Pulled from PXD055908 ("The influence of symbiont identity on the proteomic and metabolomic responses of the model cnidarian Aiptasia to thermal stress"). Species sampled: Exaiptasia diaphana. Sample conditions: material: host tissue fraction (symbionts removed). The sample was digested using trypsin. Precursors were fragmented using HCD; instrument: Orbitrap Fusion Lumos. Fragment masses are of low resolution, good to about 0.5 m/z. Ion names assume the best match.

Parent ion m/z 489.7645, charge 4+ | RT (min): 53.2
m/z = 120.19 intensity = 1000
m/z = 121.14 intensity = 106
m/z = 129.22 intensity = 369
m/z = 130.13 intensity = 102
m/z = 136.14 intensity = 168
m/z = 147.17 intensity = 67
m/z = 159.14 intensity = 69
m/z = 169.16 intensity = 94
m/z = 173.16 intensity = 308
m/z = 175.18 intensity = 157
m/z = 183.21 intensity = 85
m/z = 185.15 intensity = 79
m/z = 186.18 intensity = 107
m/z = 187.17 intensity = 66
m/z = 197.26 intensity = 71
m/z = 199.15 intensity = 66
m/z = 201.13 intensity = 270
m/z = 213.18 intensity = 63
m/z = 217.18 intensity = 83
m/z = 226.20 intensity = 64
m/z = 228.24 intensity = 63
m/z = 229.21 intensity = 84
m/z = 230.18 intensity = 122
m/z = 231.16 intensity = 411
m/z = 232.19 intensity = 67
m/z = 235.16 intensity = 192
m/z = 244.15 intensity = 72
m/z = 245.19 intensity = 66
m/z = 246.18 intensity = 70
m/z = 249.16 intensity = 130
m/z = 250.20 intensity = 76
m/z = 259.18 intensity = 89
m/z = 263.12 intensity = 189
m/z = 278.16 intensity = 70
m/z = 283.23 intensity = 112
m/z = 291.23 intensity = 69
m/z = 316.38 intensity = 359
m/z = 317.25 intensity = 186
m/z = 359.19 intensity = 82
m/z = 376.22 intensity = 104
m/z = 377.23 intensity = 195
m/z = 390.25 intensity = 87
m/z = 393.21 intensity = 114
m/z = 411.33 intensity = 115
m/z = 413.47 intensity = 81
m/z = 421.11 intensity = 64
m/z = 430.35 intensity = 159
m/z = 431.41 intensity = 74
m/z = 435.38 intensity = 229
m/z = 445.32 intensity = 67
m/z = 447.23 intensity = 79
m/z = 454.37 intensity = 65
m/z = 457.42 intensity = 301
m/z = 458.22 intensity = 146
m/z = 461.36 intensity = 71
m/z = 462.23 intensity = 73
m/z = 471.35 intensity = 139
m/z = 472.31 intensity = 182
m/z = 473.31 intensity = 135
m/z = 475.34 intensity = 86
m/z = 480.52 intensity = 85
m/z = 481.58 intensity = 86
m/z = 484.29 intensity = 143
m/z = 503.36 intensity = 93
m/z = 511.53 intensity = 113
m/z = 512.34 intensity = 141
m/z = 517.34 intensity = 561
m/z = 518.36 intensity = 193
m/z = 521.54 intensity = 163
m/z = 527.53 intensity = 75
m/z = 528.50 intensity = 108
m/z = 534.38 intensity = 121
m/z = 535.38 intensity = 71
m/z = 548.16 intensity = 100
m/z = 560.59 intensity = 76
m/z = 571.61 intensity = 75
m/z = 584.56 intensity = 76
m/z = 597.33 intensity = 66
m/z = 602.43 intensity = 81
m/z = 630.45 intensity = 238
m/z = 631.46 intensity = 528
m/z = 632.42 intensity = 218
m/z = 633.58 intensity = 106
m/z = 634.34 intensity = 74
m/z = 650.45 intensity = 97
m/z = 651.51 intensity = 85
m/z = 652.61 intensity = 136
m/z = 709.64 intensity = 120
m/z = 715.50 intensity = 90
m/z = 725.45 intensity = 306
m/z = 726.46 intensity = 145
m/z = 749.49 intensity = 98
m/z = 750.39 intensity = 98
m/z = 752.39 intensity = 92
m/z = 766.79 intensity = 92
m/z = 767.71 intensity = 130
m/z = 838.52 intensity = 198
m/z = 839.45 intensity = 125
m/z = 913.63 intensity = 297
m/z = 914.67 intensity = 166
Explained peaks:
  175.18 y1 +R
  435.38 y3 +LF
  534.38 y4 +V
  631.46 y5 +P
  316.38 y5(2+)
  913.63 y8 +PGK
  457.42 y8(2+)
  521.54 y9(2+) +K
  652.61 y11(2+) +YV
  709.64 y12(2+) +N
  517.34 y4-NH3
  259.18 b2-H2O
  249.16 a2
  120.19 Imm-F
  136.14 Imm-Y
  518.36 y4-NH3 13C
  632.42 y5 13C
  914.67 y8 13C
Putative IDs:
* EFFDNYVKPGKPVLFR, probability 99%
Formula: C95H138N22O23; Precursor error: -0.8 ppm; Share of listed intensity explained: 34%; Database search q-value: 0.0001; Measured neutral mass: 1955.029 Da